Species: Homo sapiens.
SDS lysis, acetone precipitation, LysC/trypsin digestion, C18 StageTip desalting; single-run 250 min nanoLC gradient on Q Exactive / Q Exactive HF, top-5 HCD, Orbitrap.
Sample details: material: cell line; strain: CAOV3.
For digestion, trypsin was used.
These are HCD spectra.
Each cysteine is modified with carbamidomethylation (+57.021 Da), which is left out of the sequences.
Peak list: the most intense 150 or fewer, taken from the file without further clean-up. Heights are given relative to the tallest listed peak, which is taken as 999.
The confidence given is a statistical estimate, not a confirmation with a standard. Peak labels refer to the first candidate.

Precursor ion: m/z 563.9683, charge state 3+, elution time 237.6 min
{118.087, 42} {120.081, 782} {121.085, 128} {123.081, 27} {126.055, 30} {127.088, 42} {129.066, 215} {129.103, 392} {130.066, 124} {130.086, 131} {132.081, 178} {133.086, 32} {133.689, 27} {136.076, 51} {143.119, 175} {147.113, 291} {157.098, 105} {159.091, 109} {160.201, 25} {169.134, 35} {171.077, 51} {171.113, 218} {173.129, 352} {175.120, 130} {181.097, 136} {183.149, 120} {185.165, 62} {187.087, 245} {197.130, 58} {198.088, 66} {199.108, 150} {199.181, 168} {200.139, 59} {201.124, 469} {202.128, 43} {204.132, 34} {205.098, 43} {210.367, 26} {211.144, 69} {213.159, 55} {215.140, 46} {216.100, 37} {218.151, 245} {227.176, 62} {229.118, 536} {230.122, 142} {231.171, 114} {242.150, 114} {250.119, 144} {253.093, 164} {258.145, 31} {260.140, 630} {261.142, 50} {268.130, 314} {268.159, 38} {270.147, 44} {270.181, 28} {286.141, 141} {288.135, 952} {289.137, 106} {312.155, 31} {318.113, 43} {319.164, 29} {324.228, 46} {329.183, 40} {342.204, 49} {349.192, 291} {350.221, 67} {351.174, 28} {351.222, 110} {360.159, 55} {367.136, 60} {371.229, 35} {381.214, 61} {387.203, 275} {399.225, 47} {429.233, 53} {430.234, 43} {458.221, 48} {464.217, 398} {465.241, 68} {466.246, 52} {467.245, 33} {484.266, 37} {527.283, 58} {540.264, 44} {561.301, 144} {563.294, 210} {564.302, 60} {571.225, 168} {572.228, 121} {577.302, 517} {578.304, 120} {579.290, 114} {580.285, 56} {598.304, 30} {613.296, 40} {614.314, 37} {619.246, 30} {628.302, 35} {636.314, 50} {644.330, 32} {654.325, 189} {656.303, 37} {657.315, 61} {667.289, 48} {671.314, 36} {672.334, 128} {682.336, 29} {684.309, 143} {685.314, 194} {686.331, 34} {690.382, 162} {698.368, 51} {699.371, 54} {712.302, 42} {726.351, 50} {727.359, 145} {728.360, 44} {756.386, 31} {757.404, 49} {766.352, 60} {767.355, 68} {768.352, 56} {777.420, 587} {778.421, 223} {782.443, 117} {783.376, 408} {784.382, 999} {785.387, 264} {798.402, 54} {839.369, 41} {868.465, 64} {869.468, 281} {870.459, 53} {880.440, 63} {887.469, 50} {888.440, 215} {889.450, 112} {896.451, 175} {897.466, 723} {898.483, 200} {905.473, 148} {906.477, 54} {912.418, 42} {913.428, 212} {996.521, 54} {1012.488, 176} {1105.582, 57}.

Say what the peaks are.
m/z 288.135: b2
m/z 260.140: a2
m/z 777.420: y7
m/z 577.302: y5
m/z 201.124: y2-NH3
m/z 464.217: y4
m/z 129.103: y1-H2O
m/z 268.130: int(PTS-H2O)
m/z 349.192: y3
m/z 147.113: y1
m/z 387.203: b3
m/z 218.151: y2
m/z 778.421: y7 13C
m/z 888.440: y8-NH3
m/z 654.325: b6-H2O
m/z 896.451: b8-NH3
m/z 690.382: y6
m/z 905.473: y8
m/z 286.141: int(PTS)
m/z 130.086: y1-NH3
m/z 672.334: b6
m/z 578.304: y5 13C
m/z 889.450: y8-NH3 13C
m/z 159.091: imm(W)
m/z 289.137: b2 13C
m/z 200.139: y2-H2O
m/z 527.283: int(PTSLQ)
m/z 1105.582: y10
m/z 360.159: int(IDM)
m/z 906.477: y8 13C
m/z 429.233: int(SLID)
m/z 887.469: y8-H2O
m/z 261.142: a2 13C
m/z 342.204: int(LID)
m/z 399.225: int(PTSL)
m/z 202.128: y2-NH3 13C
m/z 318.113: int(DMA)
m/z 329.183: int(SLQ)
m/z 614.314: int(PTSLQS)

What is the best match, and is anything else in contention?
{"TWVPTSLQSLIDMAK": "firm, 99%"}

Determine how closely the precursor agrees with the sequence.
The calculated m/z comes out at 563.9675, for an error of +1.4 ppm.

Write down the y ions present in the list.
y1, y2, y3, y4, y5, y6, y7, y8 and y10.